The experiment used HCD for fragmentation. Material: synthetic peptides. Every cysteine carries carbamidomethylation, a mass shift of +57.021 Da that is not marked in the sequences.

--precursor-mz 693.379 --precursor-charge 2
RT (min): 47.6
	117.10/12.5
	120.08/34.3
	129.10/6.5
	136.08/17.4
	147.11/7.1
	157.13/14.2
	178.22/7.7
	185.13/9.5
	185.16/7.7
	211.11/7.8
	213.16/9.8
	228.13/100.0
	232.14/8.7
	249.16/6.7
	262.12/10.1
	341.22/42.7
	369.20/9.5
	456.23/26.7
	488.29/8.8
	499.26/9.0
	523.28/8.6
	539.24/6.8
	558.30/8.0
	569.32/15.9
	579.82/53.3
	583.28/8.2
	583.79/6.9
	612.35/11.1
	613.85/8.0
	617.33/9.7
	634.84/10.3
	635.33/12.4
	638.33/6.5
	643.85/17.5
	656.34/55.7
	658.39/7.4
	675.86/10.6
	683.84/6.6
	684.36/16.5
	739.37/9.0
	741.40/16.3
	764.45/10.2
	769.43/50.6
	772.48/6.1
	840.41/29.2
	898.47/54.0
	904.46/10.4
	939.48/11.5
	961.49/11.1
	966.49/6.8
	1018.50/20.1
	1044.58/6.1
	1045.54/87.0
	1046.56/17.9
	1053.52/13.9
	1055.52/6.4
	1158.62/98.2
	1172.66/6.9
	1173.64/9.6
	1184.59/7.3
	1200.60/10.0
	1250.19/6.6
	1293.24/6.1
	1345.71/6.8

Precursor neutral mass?
Mass (neutral) 1384.743 Da, computed as (m/z − 1.00728) × 2.

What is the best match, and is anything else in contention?
VQLFEISLSHGR (99%)

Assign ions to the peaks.
immonium F: 120.08
b2-17: 211.11
b2: 228.13
y2: 232.14
b3: 341.22
y3: 369.20
y4: 456.23
b4: 488.29
y9^2: 523.28
y5: 569.32
y10^2: 579.82
b5: 617.33
y11-18^2: 634.84
y11-17^2: 635.33
y6-18: 638.33
y11^2: 643.85
y6: 656.34
y7: 769.43
y8: 898.47
y9: 1045.54
y10: 1158.62

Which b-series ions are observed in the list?
b2, b3, b4 and b5.

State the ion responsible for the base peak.
m/z 228.13 is labelled b2, which refers to the first 2 residues (VQ), charge 1+.

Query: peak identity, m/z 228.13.
m/z 228.13 is assigned as b2, that is, the first 2 residues (VQ), charge 1+.

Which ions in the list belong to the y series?
y2, y3, y4, y5, y6, y7, y8, y9, y10 and y11.